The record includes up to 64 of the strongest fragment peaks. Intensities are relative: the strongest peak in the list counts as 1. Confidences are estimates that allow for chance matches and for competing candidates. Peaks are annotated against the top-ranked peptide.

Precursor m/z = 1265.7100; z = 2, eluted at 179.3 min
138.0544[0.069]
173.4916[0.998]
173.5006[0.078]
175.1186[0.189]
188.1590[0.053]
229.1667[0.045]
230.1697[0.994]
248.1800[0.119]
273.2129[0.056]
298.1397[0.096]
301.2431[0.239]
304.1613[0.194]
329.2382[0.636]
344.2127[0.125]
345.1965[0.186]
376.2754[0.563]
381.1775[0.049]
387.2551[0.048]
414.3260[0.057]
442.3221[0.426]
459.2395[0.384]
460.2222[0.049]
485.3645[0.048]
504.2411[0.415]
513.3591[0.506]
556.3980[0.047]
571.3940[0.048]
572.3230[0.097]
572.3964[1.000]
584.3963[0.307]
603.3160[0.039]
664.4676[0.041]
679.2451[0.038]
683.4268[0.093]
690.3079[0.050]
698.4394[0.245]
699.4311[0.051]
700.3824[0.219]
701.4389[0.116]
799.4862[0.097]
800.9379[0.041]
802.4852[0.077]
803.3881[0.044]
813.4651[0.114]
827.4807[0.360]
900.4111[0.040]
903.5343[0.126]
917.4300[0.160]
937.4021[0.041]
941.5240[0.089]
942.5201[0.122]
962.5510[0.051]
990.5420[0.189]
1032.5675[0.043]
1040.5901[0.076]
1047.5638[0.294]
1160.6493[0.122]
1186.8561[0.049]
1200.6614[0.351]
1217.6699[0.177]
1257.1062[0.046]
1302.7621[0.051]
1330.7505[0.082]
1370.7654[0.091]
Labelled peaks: y1 +K(+229.16) 376.28 | y3 +PV 572.40 | y4 +E 701.44 | y5 +T 802.49 | y6 +T 903.53 | y7 +E 1032.57 | y9 +PA 1200.66 | y11 +GL 1370.77 | b1 +(+229.16)-V 329.24 | b2 +L 442.32 | b3 +A 513.36 | b4 +A 584.40 | b5 +N 698.44 | b6 +E 827.48 | b7 +Y 990.54 | b8 +G 1047.56 | b9 +I 1160.65 | b10 +G 1217.67 | b11 +L 1330.75 | y4-H2O 683.43 | a1 301.24 | a2 414.33 | a3 485.36 | a4 556.40 | a6 799.49 | a7 962.55 | a11 1302.76 | PAE internal 298.14 | tag ion 230.17
Peptide matches:
* (+229.16)-VLAANEYGIGLPAETTEPVK(+229.16) - almost certain, 99%
Modifications: a TMT 6/10/11-plex tag on the N-terminus and a TMT 6/10/11-plex tag on K20 | Molecular formula: C109[13C]8H190N24[15N]2O35 | Monoisotopic mass: 2529.4096 Da | Share of listed intensity explained: 63% | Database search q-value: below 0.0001 | Observed mass: 2529.405 Da | Stretches of unproven order: P12-A13, P18-V19
Likely co-fragmented peptide: (+229.16)-NDLQLQVQAEQDNLADAEER, 2+, precursor 1264.63. Ions: y1 175.12 | y2 304.16 | b2 459.24 | y4 504.24 | b3 572.32 | y6 690.31 | b4 700.38 | y7 803.39 | b5 813.47 | y8 917.43 | b6 941.52 | b7 1040.59

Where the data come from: Source organism: Sus scrofa domesticus. Recorded for this sample: strain: Large White; material: myocardial tissue. Proteins were proteolysed with trypsin. Acquisition: HCD on Orbitrap Fusion.